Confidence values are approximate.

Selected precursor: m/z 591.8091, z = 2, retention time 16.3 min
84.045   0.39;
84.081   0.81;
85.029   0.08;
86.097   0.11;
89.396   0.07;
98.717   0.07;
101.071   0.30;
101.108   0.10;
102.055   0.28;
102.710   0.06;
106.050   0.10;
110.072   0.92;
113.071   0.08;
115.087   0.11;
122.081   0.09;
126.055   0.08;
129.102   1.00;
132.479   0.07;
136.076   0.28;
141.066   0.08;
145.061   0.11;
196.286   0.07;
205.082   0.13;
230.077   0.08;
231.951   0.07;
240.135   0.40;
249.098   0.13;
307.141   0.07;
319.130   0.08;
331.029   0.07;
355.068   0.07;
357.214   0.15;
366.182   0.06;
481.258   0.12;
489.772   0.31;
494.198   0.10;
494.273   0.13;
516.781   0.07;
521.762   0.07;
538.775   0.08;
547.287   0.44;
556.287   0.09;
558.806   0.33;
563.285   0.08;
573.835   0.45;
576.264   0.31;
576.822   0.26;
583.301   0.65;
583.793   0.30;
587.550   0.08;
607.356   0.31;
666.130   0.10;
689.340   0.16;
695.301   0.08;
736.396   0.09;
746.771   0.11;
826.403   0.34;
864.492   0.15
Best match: KEVHIEKNDA (confidence 0.99)
Chemical formula: C50H83N15O18
Calculated monoisotopic mass: 1181.6041 Da
Mass error: -0.3 ppm
Bond coverage: 7 of 9
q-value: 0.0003
Source protein: Condensin complex subunit 3 (NCAPG, Q9BPX3)
Position in protein: 545-554
Protein's organism: Homo sapiens
Order taken from the database: K1-V3
Annotated peaks: 84.045 (Imm-E-H2O), 84.081 (Imm-K-NH3), 86.097 (Imm-L/I), 101.108 (a1+), 102.055 (Imm-E), 110.072 (Imm-H), 205.082 (y2+), 230.077 (int ND), 240.135 (b2-H2O+), 319.130 (y3+), 357.214 (b3+), 481.258 (b8-NH3++), 489.772 (b8++), 494.273 (b4+), 538.775 (b9-NH3++), 547.287 (b9++), 576.264 (y5+), 583.301 (p-NH3++), 607.356 (b5+), 689.340 (y6+), 736.396 (b6+), 826.403 (y7+), 864.492 (b7+)

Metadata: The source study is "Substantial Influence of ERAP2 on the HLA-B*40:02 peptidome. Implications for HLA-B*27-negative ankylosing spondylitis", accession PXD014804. The analysed material came from Homo sapiens. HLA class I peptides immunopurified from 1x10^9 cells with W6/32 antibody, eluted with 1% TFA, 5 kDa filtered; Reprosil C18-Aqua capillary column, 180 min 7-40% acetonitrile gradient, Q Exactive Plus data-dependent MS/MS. Which protease was used? None; the peptides were measured undigested. Fragmentation was done with HCD.